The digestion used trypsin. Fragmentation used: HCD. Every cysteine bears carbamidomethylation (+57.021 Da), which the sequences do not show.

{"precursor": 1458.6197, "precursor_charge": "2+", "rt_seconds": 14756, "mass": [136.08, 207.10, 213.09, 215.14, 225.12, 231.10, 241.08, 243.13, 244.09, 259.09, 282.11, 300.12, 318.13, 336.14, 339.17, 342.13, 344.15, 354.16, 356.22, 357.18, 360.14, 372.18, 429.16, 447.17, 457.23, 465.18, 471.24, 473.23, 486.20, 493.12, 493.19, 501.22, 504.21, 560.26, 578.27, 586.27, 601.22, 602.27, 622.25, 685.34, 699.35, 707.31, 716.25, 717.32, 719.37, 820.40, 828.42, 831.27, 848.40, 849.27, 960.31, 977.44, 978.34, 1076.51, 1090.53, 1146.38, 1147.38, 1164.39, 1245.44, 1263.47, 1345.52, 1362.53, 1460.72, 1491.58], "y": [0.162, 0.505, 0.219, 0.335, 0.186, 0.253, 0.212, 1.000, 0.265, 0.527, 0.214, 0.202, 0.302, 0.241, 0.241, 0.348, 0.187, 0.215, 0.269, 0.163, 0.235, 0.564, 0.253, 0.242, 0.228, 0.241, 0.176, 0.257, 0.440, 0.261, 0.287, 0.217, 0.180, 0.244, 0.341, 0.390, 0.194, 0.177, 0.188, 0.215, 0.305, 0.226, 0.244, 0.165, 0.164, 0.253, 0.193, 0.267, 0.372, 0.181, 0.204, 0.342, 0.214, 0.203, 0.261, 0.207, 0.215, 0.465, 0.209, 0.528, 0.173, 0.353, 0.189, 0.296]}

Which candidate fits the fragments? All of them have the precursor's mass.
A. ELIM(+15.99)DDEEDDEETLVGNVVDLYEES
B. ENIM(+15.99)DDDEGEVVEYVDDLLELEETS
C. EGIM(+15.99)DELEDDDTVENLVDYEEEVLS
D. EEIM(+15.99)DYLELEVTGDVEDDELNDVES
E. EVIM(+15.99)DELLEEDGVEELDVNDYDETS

B, which is ENIM(+15.99)DDDEGEVVEYVDDLLELEETS.

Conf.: secure, 99%
Assigned peaks: {"LE internal": 243.13, "ELE internal": 372.18, "b11": 1263.47, "EE internal": 259.09, "y2": 207.10, "b10": 1164.39, "b4-H2O": 486.20, "b12": 1362.53, "EET-H2O internal": 342.13, "y5": 578.27, "LE-CO internal": 215.14, "y3-H2O": 318.13, "b13": 1491.58, "YVDD internal": 493.19, "LLE internal": 356.22, "b7-H2O": 831.27, "b2": 244.09, "M(+15.99)DDD internal": 493.12, "ET internal": 231.10, "y7": 820.40, "y5-H2O": 560.26, "b6-H2O": 716.25, "y4-H2O": 447.17, "y4": 465.18, "y3": 336.14, "b3-H2O": 339.17, "EET internal": 360.14, "EVVE internal": 457.23, "y6": 707.31, "ET-H2O internal": 213.09, "ELEE internal": 501.22, "b10-NH3": 1147.38, "ELE-H2O internal": 354.16, "b8": 978.34, "EE-H2O internal": 241.08, "b11-H2O": 1245.44, "b10-H2O": 1146.38, "b5-H2O": 601.22, "DDL internal": 344.15, "LE-H2O internal": 225.12, "b4": 504.21, "DLLE internal": 471.24, "b12-NH3": 1345.52, "b3": 357.18, "Y immonium": 136.08}